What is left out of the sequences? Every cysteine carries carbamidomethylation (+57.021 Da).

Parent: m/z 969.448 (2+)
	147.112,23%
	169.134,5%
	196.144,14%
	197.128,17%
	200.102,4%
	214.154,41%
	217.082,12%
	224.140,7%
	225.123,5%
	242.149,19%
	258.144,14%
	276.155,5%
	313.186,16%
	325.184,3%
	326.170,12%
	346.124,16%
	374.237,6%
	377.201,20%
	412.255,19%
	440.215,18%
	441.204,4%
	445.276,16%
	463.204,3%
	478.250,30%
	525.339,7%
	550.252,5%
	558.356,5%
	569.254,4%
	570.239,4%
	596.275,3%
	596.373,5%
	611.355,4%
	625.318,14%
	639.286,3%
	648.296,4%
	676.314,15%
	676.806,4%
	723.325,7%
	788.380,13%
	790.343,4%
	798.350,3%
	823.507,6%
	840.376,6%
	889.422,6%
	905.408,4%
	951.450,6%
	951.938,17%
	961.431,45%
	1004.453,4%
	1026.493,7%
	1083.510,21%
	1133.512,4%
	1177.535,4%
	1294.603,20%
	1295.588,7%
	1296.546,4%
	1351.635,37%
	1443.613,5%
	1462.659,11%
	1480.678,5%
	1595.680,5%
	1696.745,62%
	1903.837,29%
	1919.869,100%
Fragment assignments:
147.112 y1 +K
276.155 y2 +E
377.201 y3 +T
478.250 y4 +T
625.318 y5 +F
788.380 y6 +Y
889.422 y7 +T
1026.493 y8 +H
1083.510 y9 +G
1294.603 y11 +PN
1351.635 y12 +G
676.314 y12(2+)
1480.678 y13 +E
1595.680 y14 +D
798.350 y14(2+)
1696.745 y15 +T
905.408 y16(2+) +I
242.149 b2 +QI
258.144 y2-H2O
639.286 y11-NH3(2+)
1462.659 y13-H2O
224.140 b2-H2O
225.123 b2-NH3
325.184 b3-H2O
326.170 b3-NH3
440.215 b4-H2O
441.204 b4-NH3
569.254 b5-H2O
570.239 b5-NH3
723.325 b7-H2O
1296.546 b12-NH3
1443.613 b13-NH3
214.154 a2
217.082 int(TD)
346.124 int(TDE)
What it could be:
#1 QITDEGPNGHTYFTTEK (0.99)
Calculated monoisotopic mass: 1936.8803 Da; Explained intensity: 57%; Bond coverage: 15 of 16; Organism: Nematostella vectensis; Observed mass: 1936.881 Da

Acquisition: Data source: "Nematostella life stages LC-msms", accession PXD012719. The sample was prepared from Nematostella vectensis. Cleavage enzyme: trypsin. The mass spectrometer was Q Exactive. Note that fragments of known charge are reported as if singly charged.